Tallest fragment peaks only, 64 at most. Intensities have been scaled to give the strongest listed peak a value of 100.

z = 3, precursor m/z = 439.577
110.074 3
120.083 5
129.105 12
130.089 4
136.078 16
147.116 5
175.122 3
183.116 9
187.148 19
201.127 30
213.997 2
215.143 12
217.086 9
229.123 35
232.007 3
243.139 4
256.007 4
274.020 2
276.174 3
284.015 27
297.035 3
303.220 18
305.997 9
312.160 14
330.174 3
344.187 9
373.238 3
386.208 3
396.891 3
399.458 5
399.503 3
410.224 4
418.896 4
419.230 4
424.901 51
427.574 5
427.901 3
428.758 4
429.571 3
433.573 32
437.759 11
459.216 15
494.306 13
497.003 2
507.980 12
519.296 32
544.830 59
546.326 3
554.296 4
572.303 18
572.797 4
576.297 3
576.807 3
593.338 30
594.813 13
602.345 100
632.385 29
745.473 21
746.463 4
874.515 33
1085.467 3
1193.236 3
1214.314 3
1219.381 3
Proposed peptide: not identified
Observed mass: 1315.709 Da

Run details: The sample under study is from Homo sapiens. Method used for fragmentation: HCD.